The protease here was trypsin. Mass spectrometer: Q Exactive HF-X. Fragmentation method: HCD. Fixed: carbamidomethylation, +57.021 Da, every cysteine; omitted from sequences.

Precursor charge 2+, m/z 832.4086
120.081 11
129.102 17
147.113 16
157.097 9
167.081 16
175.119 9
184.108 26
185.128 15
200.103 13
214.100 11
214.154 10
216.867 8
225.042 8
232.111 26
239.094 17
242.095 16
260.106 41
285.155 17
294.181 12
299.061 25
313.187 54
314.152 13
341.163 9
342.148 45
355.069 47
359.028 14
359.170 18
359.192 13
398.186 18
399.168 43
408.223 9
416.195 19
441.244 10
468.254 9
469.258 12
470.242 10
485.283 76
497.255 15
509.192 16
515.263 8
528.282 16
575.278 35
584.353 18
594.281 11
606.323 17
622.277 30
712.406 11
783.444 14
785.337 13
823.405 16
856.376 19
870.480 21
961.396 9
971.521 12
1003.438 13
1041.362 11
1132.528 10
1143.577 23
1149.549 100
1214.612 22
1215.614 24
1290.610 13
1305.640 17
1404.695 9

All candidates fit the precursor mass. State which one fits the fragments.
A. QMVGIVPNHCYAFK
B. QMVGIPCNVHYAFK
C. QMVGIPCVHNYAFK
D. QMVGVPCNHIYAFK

It's D: QMVGVPCNHIYAFK. For the b and y ions, the match counts are 8 for A, 8 for B, 8 for C and 11 for D.

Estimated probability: 99%
Peak labels: 120.081 (F immonium), 129.102 (y1-H2O), 147.113 (y1), 232.111 (a2), 242.095 (b2-H2O), 260.106 (b2), 294.181 (y2), 341.163 (b3-H2O), 342.148 (b3-NH3), 359.170 (b3), 398.186 (b4-H2O), 399.168 (b4-NH3), 416.195 (b4), 497.255 (b5-H2O), 509.192 (internal-PCNH), 515.263 (b5), 528.282 (y4), 575.278 (y9 2+), 622.277 (internal-PCNHI), 785.337 (internal-PCNHIY), 823.405 (p-H2O 2+), 1132.528 (y9-NH3), 1149.549 (y9), 1305.640 (y11), 1404.695 (y12)